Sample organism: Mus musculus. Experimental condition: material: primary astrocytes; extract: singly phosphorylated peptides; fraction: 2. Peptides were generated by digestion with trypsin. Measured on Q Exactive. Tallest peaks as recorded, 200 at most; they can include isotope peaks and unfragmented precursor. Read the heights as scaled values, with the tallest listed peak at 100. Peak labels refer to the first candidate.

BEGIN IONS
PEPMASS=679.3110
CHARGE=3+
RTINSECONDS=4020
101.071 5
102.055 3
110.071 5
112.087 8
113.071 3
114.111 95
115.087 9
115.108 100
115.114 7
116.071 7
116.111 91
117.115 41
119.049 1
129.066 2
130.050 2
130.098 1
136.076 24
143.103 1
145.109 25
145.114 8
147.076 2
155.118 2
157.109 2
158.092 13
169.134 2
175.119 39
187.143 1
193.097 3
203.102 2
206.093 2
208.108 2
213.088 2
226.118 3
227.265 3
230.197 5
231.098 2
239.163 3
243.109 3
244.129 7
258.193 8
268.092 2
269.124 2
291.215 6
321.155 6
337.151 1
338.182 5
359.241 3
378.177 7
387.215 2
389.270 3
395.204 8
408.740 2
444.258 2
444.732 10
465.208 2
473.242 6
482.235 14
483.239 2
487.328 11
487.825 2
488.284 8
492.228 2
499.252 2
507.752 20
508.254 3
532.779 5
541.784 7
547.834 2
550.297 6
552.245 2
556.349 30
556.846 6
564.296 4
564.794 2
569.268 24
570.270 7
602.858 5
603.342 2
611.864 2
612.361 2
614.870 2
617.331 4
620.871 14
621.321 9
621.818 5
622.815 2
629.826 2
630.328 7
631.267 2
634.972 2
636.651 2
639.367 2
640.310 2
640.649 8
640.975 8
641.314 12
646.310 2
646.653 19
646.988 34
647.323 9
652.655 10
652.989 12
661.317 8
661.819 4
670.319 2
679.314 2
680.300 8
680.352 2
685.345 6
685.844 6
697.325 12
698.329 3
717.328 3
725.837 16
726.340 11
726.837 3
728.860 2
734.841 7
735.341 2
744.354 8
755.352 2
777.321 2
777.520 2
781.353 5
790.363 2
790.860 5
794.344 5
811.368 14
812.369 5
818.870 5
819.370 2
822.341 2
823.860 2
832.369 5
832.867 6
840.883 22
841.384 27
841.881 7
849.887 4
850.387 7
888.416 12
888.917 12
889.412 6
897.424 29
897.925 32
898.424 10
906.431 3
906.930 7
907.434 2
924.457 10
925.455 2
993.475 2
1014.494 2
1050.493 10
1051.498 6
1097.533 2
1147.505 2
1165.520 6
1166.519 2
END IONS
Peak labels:
115.108 → reporter
114.111 → reporter
116.111 → reporter
117.115 → reporter
175.119 → y_1
646.988 → p-H3PO4(3+) 13C
145.109 → whole tag
569.268 → y_5
136.076 → imm. Y
507.752 → b_8-H3PO4(2+)
646.653 → p-H3PO4(3+)
725.837 → y_13-H3PO4(2+)
811.368 → y_7
482.235 → y_4
158.092 → y_1-NH3
697.325 → y_6
726.340 → y_13-H3PO4(2+) 13C
1050.493 → y_10-H3PO4
924.457 → y_8
444.732 → b_6(2+)
621.321 → b_10-H3PO4(2+)
647.323 → p-H3PO4(3+) 13C2
112.087 → imm. R-NH3
258.193 → b_1
661.317 → y_12-H3PO4(2+)
488.284 → b_3
395.204 → y_3
570.270 → y_5 13C
115.114 → reporter
378.177 → y_3-NH3
1051.498 → y_10-H3PO4 13C
685.345 → b_11-H3PO4(2+)
473.242 → b_7(2+)
1165.520 → y_11-H3PO4
685.844 → b_11-H3PO4(2+) 13C
321.155 → y_2-NH3
794.344 → y_7-NH3
230.197 → a_1
101.071 → imm. Q
812.369 → y_7 13C
621.818 → b_10-H3PO4(2+) 13C
338.182 → y_2
564.296 → b_9-H3PO4(2+)
617.331 → b_4
661.819 → y_12-H3PO4(2+) 13C
102.055 → imm. E
726.837 → y_13-H3PO4(2+) 13C2
359.241 → b_2
508.254 → b_8-H3PO4(2+) 13C
243.109 → internal-NQ
698.329 → y_6 13C
387.215 → b_5(2+)
1014.494 → b_8-H3PO4
679.314 → p(3+)
1166.519 → y_11-H3PO4 13C
465.208 → y_4-NH3
925.455 → y_8 13C
552.245 → y_5-NH3
790.363 → y_14-H3PO4(2+)
564.794 → b_9-H3PO4(2+) 13C
483.239 → y_4 13C
728.860 → b_12-H3PO4(2+)
157.109 → y_1-H2O
993.475 → y_9-H3PO4
203.102 → internal-TE-CO
213.088 → internal-TE-H2O
231.098 → internal-TE
Call: [iTRAQ4plex]-LTEERDGS[Phospho]LNQSSGYR - almost certain, 99%
PTMs: an iTRAQ 4-plex tag on the N-terminus and phosphorylation on S8
Chemical formula: C77[13C]3H131N25[15N]O34P
Error: -0.9 ppm
Matched intensity: 62%
Backbone bonds with an ion: 15 of 15
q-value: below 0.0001
Protein match: Tyrosine-protein kinase Fyn (Fyn, P39688)
Observed mass: 2034.911 Da